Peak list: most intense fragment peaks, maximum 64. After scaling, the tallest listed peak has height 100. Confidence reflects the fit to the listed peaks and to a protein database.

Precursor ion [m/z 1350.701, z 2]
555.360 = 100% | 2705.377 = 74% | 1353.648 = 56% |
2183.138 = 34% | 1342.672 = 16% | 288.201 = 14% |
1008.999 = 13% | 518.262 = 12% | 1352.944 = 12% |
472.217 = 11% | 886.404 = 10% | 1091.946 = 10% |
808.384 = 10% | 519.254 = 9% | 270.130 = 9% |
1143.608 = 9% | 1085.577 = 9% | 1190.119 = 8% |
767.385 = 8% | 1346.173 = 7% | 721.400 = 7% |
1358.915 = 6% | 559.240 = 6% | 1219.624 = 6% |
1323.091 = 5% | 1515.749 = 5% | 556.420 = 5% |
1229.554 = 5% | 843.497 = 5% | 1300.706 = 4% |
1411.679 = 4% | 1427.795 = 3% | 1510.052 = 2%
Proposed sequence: ATMITPWSTNAVEITQNMGVPGIIR (confidence 0.60)
Ions assigned: 555.360 y5; 2183.138 y20; 288.201 y2; 518.262 b5; 472.217 internal TPWS; 1190.119 y22-H2O++; 1515.749 b14; 1427.795 y13

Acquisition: This sample is of Flavobacterium johnsoniae origin. Sample details: medium: CYE medium. Digest: trypsin. Spectra from timsTOF Pro.